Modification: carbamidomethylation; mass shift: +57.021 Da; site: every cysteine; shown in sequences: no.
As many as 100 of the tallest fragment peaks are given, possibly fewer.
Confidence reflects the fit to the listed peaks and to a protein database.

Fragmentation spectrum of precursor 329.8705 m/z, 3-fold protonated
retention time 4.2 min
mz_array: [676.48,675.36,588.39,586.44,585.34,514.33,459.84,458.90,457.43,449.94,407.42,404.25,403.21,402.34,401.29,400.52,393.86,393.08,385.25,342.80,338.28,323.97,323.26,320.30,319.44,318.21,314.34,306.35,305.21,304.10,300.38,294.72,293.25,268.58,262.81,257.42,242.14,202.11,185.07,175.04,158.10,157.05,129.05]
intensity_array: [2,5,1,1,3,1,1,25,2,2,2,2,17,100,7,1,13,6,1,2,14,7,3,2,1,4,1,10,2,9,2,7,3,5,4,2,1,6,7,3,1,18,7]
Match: ALKSGKVER (99%)
Calculated monoisotopic mass: 986.5873 Da; Precursor mass error: +2.4 ppm; Share of listed intensity explained: 69%; Backbone bonds with an ion: 7 of 8; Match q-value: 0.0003; Species: Bacillus subtilis; Measured neutral mass: 986.590 Da
Peak identities: y7++ at 402.34, y8++ at 458.90, y3 at 403.21, y6++ at 338.28, y8+++ at 306.35, y2 at 304.10, b2 at 185.07, y5++ at 294.72, y3++ at 202.11, y6 at 675.36, b6 at 585.34, y1 at 175.04, b6++ at 293.25, b7++ at 342.80, y3 isotope at 404.25, y6 isotope at 676.48, b6 isotope at 586.44

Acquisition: Sample: Bacillus subtilis subsp. subtilis str. 168. Recorded for this sample: strain: 168 trp+; material: cells (intracellular proteins); extract: Arg-C digest; method: LTQ Orbitrap Elite, CID. The data were collected using CID fragmentation. Low-resolution MS/MS; allow 0.5 m/z on fragment masses.